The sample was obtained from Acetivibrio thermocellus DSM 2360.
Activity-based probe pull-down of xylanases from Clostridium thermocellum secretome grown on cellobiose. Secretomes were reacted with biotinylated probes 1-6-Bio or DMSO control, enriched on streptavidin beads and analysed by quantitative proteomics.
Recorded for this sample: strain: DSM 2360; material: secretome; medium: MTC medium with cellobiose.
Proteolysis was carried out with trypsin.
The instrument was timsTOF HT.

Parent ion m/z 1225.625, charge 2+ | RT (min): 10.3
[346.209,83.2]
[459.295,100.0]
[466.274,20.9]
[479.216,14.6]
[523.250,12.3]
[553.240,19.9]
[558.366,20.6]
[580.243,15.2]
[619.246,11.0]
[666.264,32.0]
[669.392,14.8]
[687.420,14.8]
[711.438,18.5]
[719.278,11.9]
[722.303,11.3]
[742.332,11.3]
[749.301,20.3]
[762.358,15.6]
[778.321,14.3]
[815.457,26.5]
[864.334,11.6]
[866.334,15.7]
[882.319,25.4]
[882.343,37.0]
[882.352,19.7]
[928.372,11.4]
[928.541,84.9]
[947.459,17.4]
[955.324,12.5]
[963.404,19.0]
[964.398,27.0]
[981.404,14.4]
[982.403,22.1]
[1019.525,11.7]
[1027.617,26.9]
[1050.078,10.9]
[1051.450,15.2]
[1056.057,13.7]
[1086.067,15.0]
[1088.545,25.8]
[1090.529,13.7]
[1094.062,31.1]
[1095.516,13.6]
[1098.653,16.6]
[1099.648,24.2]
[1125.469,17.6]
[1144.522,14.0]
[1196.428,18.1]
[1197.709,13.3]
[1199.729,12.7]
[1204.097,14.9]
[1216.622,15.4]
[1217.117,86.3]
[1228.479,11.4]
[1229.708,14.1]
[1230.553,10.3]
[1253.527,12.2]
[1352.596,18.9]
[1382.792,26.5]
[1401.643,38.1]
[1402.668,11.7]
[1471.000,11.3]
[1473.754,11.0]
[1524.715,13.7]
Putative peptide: YTGQTDTDVSGQVAVLEQVIAQK
How sure: 99%
Alternatives: none in contention
Modifications: none
Formula: C105H172N28O39
Calculated mass: 2449.2336 Da
Explained intensity: 53%
Backbone bonds with an ion: 13 of 22
Protein's organism: Acetivibrio thermocellus
Neutral mass: 2449.235 Da
Order not fixed by the main ion series: Y1-D6, T7-D8, E17-Q18, A21-K23
Peak annotations:
[346.209,83.2] y(3)
[459.295,100.0] y(4)
[466.274,20.9] none
[479.216,14.6] none
[523.250,12.3] none
[553.240,19.9] none
[558.366,20.6] y(5)
[580.243,15.2] none
[619.246,11.0] none
[666.264,32.0] b(6)
[669.392,14.8] y(6)-NH3
[687.420,14.8] none
[711.438,18.5] none
[719.278,11.9] none
[722.303,11.3] none
[742.332,11.3] none
[749.301,20.3] b(7)-H2O
[762.358,15.6] none
[778.321,14.3] none
[815.457,26.5] y(7)
[864.334,11.6] b(8)-H2O
[866.334,15.7] none
[882.319,25.4] none
[882.343,37.0] b(8)
[882.352,19.7] none
[928.372,11.4] none
[928.541,84.9] y(8)
[947.459,17.4] none
[955.324,12.5] none
[963.404,19.0] b(9)-H2O
[964.398,27.0] b(9)-NH3
[981.404,14.4] b(9)
[982.403,22.1] none
[1019.525,11.7] none
[1027.617,26.9] y(9)
[1050.078,10.9] none
[1051.450,15.2] none
[1056.057,13.7] y(20)-H2O^2
[1086.067,15.0] none
[1088.545,25.8] none
[1090.529,13.7] none
[1094.062,31.1] none
[1095.516,13.6] none
[1098.653,16.6] y(10)
[1099.648,24.2] none
[1125.469,17.6] b(11)
[1144.522,14.0] none
[1196.428,18.1] none
[1197.709,13.3] y(11)
[1199.729,12.7] none
[1204.097,14.9] none
[1216.622,15.4] prec-H2O^2
[1217.117,86.3] prec-NH3^2
[1228.479,11.4] none
[1229.708,14.1] none
[1230.553,10.3] none
[1253.527,12.2] b(12)
[1352.596,18.9] b(13)
[1382.792,26.5] y(13)
[1401.643,38.1] none
[1402.668,11.7] none
[1471.000,11.3] none
[1473.754,11.0] none
[1524.715,13.7] none